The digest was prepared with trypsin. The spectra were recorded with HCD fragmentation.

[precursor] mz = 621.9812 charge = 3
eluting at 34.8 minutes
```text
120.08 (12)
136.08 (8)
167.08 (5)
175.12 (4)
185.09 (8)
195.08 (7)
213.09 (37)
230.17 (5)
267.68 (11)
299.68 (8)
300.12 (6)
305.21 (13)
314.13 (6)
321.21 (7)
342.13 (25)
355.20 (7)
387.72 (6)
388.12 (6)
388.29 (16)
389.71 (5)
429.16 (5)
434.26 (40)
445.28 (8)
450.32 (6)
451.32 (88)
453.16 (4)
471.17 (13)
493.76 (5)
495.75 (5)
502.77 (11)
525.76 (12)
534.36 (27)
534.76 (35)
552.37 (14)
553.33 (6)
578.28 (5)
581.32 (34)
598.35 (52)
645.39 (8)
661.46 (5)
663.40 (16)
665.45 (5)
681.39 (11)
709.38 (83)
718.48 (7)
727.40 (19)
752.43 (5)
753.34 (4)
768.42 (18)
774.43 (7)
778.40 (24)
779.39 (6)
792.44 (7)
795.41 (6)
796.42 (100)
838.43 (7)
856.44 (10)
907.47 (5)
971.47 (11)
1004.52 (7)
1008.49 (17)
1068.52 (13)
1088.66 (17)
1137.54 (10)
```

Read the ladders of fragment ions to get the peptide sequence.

In neutral form, the 3+ precursor at m/z 621.9812 has a mass of 1862.922 Da.

Start at 19.018 (water plus a proton) and follow the y series from the C-terminus:
y1 451.32: +432.30 = K(+304.21)
y2 598.35: +147.03 = M(+15.99)
y3 727.40: +129.05 = E
y4 856.44: +129.04 = E
y5 971.47: +115.03 = D
y6 1068.52: +97.05 = P
Subtracting the last y ion from MH+: 795.41 = a stretch of undetermined residues

Series: b; read from: N-terminus; start: a proton (1.007):
b1 434.26: +433.25 = E with the terminal +304.21
b2 581.32: +147.06 = F
b3 709.38: +128.06 = Q
b4 796.42: +87.04 = S
b6 1008.49: +212.07 = possibly D + P
b7 1137.54: +129.05 = E
Step from the last b ion to MH+ less water: 708.38 = a stretch of undetermined residues

Match: (tmtpro)-EFQSPDEEM(ox)K(tmtpro), calculated mass 1862.922 Da.

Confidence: almost certain, 99%
Fragment assignments:
y1	451.32
y2	598.35
y2^2+	299.68
y3	727.40
y4	856.44
y5	971.47
y6	1068.52
y6^2+	534.76
y7^2+	578.28
b1	434.26
b2	581.32
b3	709.38
b4	796.42
b6	1008.49
b7	1137.54
y2-CH4SO	534.36
y2-CH4SO^2+	267.68
y3-CH4SO	663.40
y3-H2O^2+	355.20
y4-CH4SO	792.44
y4-H2O	838.43
y5-CH4SO	907.47
y6-CH4SO	1004.52
y6-CH4SO^2+	502.77
y6-H2O^2+	525.76
b4-H2O	778.40
b4-NH3	779.39
a2	553.33
a3	681.39
a4	768.42
int. SP-H2O	167.08
int. SP	185.09
int. PD	213.09
int. SPD	300.12
int. PDE	342.13
int. SPDE	429.16
int. PDEE	471.17
Imm-F	120.08
intact tag	305.21